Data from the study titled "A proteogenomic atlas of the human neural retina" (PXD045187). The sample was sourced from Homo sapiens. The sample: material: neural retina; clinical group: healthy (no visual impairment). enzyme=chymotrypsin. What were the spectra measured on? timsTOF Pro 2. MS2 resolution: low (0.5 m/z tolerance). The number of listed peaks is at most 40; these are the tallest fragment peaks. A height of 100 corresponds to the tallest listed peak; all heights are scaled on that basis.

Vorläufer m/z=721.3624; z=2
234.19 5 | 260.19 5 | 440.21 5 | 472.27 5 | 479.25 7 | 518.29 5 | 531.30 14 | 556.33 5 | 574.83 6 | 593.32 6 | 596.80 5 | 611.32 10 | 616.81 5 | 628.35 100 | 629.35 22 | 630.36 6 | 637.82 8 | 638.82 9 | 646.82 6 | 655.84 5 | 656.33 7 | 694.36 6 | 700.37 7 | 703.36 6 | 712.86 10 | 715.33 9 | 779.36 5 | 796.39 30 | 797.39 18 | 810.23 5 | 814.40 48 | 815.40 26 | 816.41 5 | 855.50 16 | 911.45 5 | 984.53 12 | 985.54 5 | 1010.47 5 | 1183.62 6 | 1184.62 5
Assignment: EEAQEKVPPNSTL, 99%
PTMs: none; Elemental formula: C61H100N16O24; Precursor error: +0.4 ppm; Share of listed intensity explained: 67%; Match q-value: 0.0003; Precursor neutral mass: 1440.710 Da
What each peak is: 531.30: y5, 628.35: y6 +P, 855.50: y8 +KV, 984.53: y9 +E, 1183.62: y11 +AQ, 715.33: b6, 814.40: b7 +V, 911.45: b8 +P, 655.84: b12^2, 611.32: y6-NH3, 440.21: b4-H2O, 796.39: b7-H2O, 629.35: y6 isotope, 815.40: b7 isotope, 985.54: y9 isotope, 1184.62: y11 isotope